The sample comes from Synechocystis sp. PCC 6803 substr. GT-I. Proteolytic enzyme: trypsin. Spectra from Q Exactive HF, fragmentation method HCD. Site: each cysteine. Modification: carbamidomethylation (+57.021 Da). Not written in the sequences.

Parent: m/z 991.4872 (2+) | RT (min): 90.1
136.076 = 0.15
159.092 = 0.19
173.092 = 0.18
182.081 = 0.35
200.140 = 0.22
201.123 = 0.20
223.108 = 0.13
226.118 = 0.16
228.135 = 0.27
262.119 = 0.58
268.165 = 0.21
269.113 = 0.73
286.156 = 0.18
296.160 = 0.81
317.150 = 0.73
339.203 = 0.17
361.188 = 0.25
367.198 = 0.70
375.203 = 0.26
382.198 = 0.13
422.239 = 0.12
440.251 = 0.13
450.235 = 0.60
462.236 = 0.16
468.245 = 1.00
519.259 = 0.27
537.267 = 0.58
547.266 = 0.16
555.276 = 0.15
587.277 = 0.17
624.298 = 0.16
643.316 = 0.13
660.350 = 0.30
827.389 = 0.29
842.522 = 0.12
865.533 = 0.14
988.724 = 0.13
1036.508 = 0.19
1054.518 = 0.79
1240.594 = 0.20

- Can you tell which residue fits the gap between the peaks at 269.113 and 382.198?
  Spacing 113.085 -> leucine or isoleucine (L/I), residue mass 113.084.

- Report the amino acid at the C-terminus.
  Y = tyrosine.

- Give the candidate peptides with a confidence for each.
  1. [Gln->pyro-Glu]-QLAATSSQGQVWVFNLSY: 99%

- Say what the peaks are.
  imm. Y at 136.076, imm. W at 159.092, internal AT at 173.092, y1 at 182.081, internal QV-CO at 200.140, internal LS at 201.123, internal QV at 228.135, internal FN at 262.119, a3 at 268.165, y2 at 269.113, internal VW at 286.156, b3 at 296.160, a4 at 339.203, internal VFN at 361.188, b4 at 367.198, internal FNL at 375.203, y3 at 382.198, a5 at 440.251, b5-H2O at 450.235, internal FNLS at 462.236, b5 at 468.245, b6-H2O at 537.267, internal WVFN at 547.266, b6 at 555.276, b7-H2O at 624.298, b9 at 827.389, b11-H2O at 1036.508, b11 at 1054.518, b12 at 1240.594

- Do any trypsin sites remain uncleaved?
  It has none.

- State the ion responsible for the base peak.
  The annotation at m/z 468.245 is b5, which stands for the first 5 residues (QLAAT), charge 1+.